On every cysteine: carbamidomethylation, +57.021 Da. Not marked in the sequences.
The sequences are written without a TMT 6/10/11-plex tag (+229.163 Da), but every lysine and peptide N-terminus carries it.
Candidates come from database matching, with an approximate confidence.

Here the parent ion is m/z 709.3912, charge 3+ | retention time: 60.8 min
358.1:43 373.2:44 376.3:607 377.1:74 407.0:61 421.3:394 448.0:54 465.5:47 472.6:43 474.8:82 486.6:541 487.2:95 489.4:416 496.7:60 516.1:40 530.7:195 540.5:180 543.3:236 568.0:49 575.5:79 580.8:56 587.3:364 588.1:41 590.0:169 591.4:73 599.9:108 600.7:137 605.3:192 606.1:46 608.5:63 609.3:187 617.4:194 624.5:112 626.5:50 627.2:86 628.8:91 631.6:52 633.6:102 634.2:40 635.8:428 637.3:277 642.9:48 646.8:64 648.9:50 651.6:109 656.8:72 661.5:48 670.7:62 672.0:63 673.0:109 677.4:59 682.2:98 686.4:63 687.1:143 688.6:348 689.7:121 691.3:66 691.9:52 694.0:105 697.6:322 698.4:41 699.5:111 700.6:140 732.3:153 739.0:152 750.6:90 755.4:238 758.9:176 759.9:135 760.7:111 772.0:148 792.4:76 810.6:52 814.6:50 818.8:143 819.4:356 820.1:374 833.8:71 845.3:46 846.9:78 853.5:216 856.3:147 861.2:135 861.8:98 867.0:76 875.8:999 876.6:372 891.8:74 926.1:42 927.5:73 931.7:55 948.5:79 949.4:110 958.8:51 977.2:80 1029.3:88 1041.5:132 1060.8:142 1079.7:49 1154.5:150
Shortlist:
* HEIPFPEVSEDQLK	near certain, 99%
Bonds covered: 9 of 13 | From protein: Cytosolic phospholipase A2 gamma (Pla2g4c, Q64GA5) | Position in protein: 463-476 | Protein's organism: Mus musculus | Stretches of unproven order: H1-I3, P4-F5, P6-E7
Fragment annotation: 376.3 -> y(1), 377.1 -> y(1) M+1, 474.8 -> y(6) 2+, 489.4 -> y(2), 540.5 -> b(7) 2+, 590.0 -> b(8) 2+, 591.4 -> b(3)-H2O, 609.3 -> b(3), 617.4 -> y(3), 624.5 -> b(9)-H2O 2+, 633.6 -> b(9) 2+, 637.3 -> y(9) 2+, 697.6 -> b(10) 2+, 732.3 -> y(4), 755.4 -> b(11) 2+, 819.4 -> b(12) 2+, 853.5 -> b(5), 875.8 -> b(13) 2+, 948.5 -> y(6), 1079.7 -> b(7)

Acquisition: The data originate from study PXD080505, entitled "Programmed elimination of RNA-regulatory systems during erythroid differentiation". The study's record names Homo sapiens and Mus musculus. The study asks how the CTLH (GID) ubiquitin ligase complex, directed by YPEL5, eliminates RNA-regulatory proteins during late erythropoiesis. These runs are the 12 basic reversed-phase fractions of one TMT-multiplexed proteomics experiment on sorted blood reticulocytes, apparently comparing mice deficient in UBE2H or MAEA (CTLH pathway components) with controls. Experimental condition: material: sorted blood reticulocytes; method: TMT multiplexed, SPS-MS3 with FAIMS; fraction: BPRP fraction 11. Protease: trypsin. Peptides were fragmented with CID. Expect fragment mass errors of up to 0.5 m/z.